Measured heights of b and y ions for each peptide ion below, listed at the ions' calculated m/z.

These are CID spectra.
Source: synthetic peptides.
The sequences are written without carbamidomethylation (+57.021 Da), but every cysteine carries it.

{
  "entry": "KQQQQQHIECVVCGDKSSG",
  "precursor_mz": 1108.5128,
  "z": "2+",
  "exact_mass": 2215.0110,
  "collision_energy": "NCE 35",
  "productMz": [378.198, 385.219, 493.225, 513.278, 550.247, 599.247, 641.337, 654.809, 704.344, 710.277, 724.319, 753.878, 769.395, 788.348, 809.346, 833.893, 852.377, 862.404, 906.454, 908.414, 916.407, 919.917, 980.436, 983.965, 1019.538, 1027.481, 1044.465, 1068.445, 1070.997, 1148.581, 1197.487, 1308.611, 1310.572, 1407.680, 1447.630, 1506.748, 1575.689, 1666.779, 1703.748, 1723.800, 1831.806, 1838.827, 1959.865],
  "y": [11, 3, 4, 2, 15, 2, 15, 2, 4, 53, 1, 9, 31, 4, 42, 11, 3, 6, 38, 19, 2, 67, 15, 52, 74, 28, 81, 43, 36, 46, 49, 13, 30, 52, 44, 100, 18, 16, 4, 5, 3, 37, 1],
  "ann": ["y4", "b3", "y5", "b4", "y6", "y11(2+)", "b5", "b10(2+)", "b11(2+)", "y7", "y13(2+)", "b12(2+)", "b6", "y14(2+)", "y8", "b13(2+)", "y15(2+)", "b14(2+)", "b7", "y9", "y16(2+)", "b15(2+)", "y17(2+)", "b16(2+)", "b8", "b17(2+)", "y18(2+)", "y10", "b18(2+)", "b9", "y11", "b10", "y12", "b11", "y13", "b12", "y14", "b13", "y15", "b14", "y16", "b15", "y17"]
}

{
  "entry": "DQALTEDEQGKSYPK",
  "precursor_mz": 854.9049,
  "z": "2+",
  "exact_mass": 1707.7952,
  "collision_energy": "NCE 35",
  "productMz": [244.093, 244.166, 315.130, 404.222, 407.229, 428.214, 468.743, 494.261, 526.256, 529.262, 590.778, 608.278, 622.356, 641.302, 651.794, 658.304, 679.377, 697.844, 733.326, 733.362, 773.331, 781.852, 797.391, 807.436, 902.374, 936.479, 1030.432, 1051.505, 1087.454, 1180.548, 1215.549, 1281.596, 1302.581, 1394.680, 1465.644, 1465.717, 1562.697],
  "y": [12, 12, 28, 1, 11, 8, 1, 21, 2, 8, 3, 1, 8, 16, 1, 5, 24, 31, 58, 58, 10, 4, 74, 22, 6, 42, 7, 47, 5, 45, 9, 100, 14, 21, 64, 64, 1],
  "ann": ["b2", "y2", "b3", "y7(2+)", "y3", "b4", "y8(2+)", "y4", "y9(2+)", "b5", "y10(2+)", "b11(2+)", "y5", "y11(2+)", "b12(2+)", "b6", "y6", "y12(2+)", "b13(2+)", "y13(2+)", "b7", "b14(2+)", "y14(2+)", "y7", "b8", "y8", "b9", "y9", "b10", "y10", "b11", "y11", "b12", "y12", "b13", "y13", "b14"]
}

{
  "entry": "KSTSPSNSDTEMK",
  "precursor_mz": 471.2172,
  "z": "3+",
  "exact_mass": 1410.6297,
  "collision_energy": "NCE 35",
  "productMz": [139.580, 147.113, 159.095, 204.102, 216.134, 251.137, 254.625, 278.153, 294.653, 312.139, 317.182, 351.674, 355.655, 395.190, 404.214, 407.196, 412.676, 452.704, 456.192, 501.267, 503.228, 504.719, 508.244, 548.235, 567.749, 588.299, 623.271, 633.269, 642.275, 702.342, 710.303, 789.374, 824.345, 904.401, 911.378, 1095.462, 1134.491],
  "y": [1, 7, 1, 1, 5, 7, 4, 39, 41, 6, 8, 27, 20, 100, 67, 12, 72, 41, 31, 10, 13, 19, 44, 14, 20, 59, 76, 57, 9, 25, 58, 4, 23, 1, 1, 1, 1],
  "ann": ["y2(2+)", "y1", "b3(2+)", "y3(2+)", "b2", "b5(2+)", "y4(2+)", "y2", "b6(2+)", "y5(2+)", "b3", "b7(2+)", "y6(2+)", "b8(2+)", "b4", "y3", "y7(2+)", "b9(2+)", "y8(2+)", "b5", "b10(2+)", "y9(2+)", "y4", "y10(2+)", "b11(2+)", "b6", "y5", "b12(2+)", "y12(2+)", "b7", "y6", "b8", "y7", "b9", "y8", "y10", "b11"]
}

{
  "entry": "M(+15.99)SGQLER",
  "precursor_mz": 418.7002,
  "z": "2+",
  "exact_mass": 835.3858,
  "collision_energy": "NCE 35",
  "productMz": [175.119, 235.075, 273.156, 292.096, 304.162, 345.182, 533.239, 545.304, 602.326, 662.281, 689.358],
  "y": [70, 46, 8, 15, 58, 8, 16, 35, 100, 21, 30],
  "ann": ["y1", "b2", "y4(2+)", "b3", "y2", "y6(2+)", "b5", "y4", "y5", "b6", "y6"]
}

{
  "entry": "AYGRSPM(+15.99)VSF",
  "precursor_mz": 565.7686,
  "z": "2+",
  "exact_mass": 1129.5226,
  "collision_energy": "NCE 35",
  "productMz": [166.086, 235.108, 253.118, 268.135, 292.129, 316.661, 352.187, 390.179, 420.208, 439.713, 448.230, 448.718, 483.229, 499.222, 530.250, 535.262, 596.275, 632.315, 683.307, 779.350, 839.408, 878.419, 896.429, 965.451, 1059.493],
  "y": [6, 8, 31, 1, 1, 1, 7, 7, 1, 37, 11, 4, 100, 1, 5, 15, 6, 1, 5, 20, 1, 61, 21, 7, 1],
  "ann": ["y1", "b2", "y2", "b5(2+)", "b3", "b6(2+)", "y3", "b7(2+)", "y7(2+)", "b8(2+)", "b4", "y8(2+)", "b9(2+)", "y4", "y9(2+)", "b5", "y5", "b6", "y6", "b7", "y7", "b8", "y8", "b9", "y9"]
}

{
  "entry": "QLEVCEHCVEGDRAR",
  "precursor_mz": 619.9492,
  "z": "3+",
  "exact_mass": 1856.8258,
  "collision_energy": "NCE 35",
  "productMz": [175.119, 201.632, 242.150, 246.156, 259.146, 287.656, 352.178, 371.193, 402.257, 448.700, 470.261, 481.727, 517.284, 528.716, 550.257, 574.306, 578.250, 630.292, 694.793, 703.348, 728.795, 744.328, 759.334, 802.417, 806.846, 808.849, 865.391, 896.393, 962.447, 1056.424, 1099.506, 1155.492, 1456.583],
  "y": [1, 13, 2, 2, 4, 13, 7, 8, 8, 4, 4, 12, 5, 3, 41, 3, 8, 2, 100, 2, 5, 44, 4, 2, 1, 73, 16, 1, 1, 1, 1, 1, 1],
  "ann": ["y1", "y3(2+)", "b2", "y2", "y4(2+)", "y5(2+)", "y6(2+)", "b3", "y3", "b7(2+)", "b4", "y8(2+)", "y4", "b8(2+)", "y9(2+)", "y5", "b9(2+)", "b5", "y11(2+)", "y6", "b12(2+)", "y12(2+)", "b6", "y7", "b13(2+)", "y13(2+)", "y14(2+)", "b7", "y8", "b8", "y9", "b9", "b12"]
}